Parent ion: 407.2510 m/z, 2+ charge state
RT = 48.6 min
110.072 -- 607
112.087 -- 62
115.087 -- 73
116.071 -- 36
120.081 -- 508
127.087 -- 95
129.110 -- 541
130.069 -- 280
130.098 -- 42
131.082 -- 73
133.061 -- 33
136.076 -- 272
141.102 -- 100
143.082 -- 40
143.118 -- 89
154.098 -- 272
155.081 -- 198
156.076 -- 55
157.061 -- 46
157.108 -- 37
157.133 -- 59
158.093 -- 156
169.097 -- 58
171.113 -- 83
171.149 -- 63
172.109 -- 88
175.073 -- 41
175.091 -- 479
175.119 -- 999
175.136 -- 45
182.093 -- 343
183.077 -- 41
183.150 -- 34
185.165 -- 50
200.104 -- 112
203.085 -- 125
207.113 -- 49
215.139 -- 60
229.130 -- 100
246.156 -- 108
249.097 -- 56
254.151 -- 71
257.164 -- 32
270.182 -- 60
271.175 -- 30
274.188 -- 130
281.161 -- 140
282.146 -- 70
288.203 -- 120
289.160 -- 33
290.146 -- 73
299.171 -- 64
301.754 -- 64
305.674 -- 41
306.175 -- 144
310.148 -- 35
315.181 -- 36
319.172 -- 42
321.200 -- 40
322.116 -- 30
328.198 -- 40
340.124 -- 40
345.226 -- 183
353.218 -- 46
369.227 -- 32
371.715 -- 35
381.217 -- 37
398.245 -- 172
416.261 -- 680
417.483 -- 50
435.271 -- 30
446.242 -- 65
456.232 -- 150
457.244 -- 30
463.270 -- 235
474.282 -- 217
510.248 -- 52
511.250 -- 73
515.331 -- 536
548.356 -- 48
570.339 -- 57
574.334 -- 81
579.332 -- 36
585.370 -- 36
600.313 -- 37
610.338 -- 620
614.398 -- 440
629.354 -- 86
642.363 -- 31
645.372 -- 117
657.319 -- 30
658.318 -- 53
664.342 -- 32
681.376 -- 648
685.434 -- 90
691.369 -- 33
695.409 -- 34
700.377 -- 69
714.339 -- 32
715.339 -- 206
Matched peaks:
y1 +R: 175.119
y2 +A: 246.156
y3 +V: 345.226
y4 +A: 416.261
y5 +V: 515.331
y6 +V: 614.398
y7 +A: 685.434
b2 +QA: 200.104
b3 +V: 299.171
y1-H2O: 157.108
y1-NH3: 158.093
y2-NH3: 229.130
y3-NH3: 328.198
b2-H2O: 182.093
b2-NH3: 183.077
b3-H2O: 281.161
b3-NH3: 282.146
b4-NH3: 381.217
a2: 172.109
a3: 271.175
internal AVV: 270.182
immonium R-NH3: 112.087
Best hit: QAVVAVAR - 0.99
Modified residues: none; Elemental formula: C35H64N12O10; Intensity explained: 33%; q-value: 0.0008; Protein match: Spectrin beta chain, non-erythrocytic 1 (SPTBN1, Q01082); Location: 479-486; Protein's organism: Homo sapiens; Neutral mass: 812.487 Da

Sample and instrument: The sample was prepared from Homo sapiens. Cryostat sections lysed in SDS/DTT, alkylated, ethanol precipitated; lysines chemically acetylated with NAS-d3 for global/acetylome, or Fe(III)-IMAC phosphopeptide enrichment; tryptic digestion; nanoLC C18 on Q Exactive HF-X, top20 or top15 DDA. The sample: material: brain tissue, entorhinal cortex; clinical group: Alzheimer's disease (Braak stage III-IV); extract: NAS-d3 chemical acetylation, unenriched peptides (global proteome and acetylome). The peptides result from digestion with trypsin. The fragmentation method was HCD.